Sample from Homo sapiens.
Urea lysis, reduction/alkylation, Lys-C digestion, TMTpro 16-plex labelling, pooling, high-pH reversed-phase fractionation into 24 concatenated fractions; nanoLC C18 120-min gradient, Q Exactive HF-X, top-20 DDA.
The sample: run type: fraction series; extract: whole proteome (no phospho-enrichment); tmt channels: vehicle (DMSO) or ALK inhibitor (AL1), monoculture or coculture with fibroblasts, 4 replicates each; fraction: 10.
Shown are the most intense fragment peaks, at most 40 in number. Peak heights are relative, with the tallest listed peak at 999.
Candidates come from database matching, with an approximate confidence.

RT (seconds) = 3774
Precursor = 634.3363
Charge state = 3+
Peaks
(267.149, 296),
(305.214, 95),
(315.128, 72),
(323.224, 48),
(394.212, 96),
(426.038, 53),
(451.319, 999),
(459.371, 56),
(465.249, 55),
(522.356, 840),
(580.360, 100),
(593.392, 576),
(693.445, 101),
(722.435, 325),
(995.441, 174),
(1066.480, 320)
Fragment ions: y1 = 451.319, y2 = 522.356, y3 = 593.392, y4 = 722.435, b3 = 394.212, b4 = 465.249, b9 = 995.441, b10 = 1066.480, a2 = 267.149, internal ANE = 315.128, whole tag = 305.214
Potential peptides:
  FFVADTANEALEAAK(tmtpro) (confidence 99%)
PTMs: a TMTpro tag on K15
Elemental formula: C80[13C]7H134N18[15N]2O27
Theoretical neutral mass: 1899.9903 Da
Intensity explained: 92%
Cleavages seen: 8 of 14
Protein match: Succinate--CoA ligase [GDP-forming] subunit beta, mitochondrial (SUCLG2, Q96I99)
Protein positions: 59-73
Measured neutral mass: 1899.987 Da
Order not fixed by the main ion series: F1-V3, D5-E9